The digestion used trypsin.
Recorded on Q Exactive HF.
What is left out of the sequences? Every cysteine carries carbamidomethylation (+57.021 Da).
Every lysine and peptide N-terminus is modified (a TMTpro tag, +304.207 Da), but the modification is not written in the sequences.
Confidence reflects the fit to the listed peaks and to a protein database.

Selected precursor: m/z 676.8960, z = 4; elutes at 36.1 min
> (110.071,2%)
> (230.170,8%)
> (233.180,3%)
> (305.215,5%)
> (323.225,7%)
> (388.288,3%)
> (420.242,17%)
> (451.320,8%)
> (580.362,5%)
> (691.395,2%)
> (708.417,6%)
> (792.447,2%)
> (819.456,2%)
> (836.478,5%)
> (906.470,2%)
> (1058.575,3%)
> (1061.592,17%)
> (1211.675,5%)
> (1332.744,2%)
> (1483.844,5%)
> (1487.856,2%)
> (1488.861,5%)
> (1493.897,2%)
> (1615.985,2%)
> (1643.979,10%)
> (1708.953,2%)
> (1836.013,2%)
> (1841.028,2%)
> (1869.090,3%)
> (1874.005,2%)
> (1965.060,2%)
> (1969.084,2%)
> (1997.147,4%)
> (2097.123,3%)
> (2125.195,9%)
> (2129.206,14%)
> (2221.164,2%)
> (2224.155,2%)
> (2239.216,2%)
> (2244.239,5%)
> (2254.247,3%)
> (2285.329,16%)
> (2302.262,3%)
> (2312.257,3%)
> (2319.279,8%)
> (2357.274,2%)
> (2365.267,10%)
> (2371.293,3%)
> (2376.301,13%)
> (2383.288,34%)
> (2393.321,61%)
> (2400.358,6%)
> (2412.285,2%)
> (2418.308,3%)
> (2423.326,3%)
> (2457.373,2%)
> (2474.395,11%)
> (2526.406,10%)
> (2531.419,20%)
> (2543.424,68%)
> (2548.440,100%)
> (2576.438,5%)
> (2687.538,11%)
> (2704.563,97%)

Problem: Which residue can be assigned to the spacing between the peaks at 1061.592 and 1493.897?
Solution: Observed 432.305, residue mass 432.302, matched to lysine (K) with a TMTpro tag.

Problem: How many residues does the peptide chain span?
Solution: Residue count: 12.

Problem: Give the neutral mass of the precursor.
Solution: By the relation M = (m/z − 1.00728) × 4, M is 2703.555 Da.

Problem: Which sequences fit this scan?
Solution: DTKEEKPQQQEK, 0.99

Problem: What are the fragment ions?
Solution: 451.32 y1 | 580.36 y2 | 708.42 y3 | 836.48 y4 | 1061.59 y6 | 1493.90 y7 | 2285.33 y11 | 420.24 b1 | 1211.68 b5 | 1643.98 b6 | 1869.09 b8 | 1997.15 b9 | 2125.20 b10 | 2254.25 b11 | 691.40 y3-NH3 | 819.46 y4-NH3 | 1615.99 a6 | 2704.56 parent | 305.22 tag ion

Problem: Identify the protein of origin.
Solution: Neurofilament medium polypeptide (Nefm, P12839), residues 691 to 702.

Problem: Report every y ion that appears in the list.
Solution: y1, y2, y3, y4, y6, y7 and y11.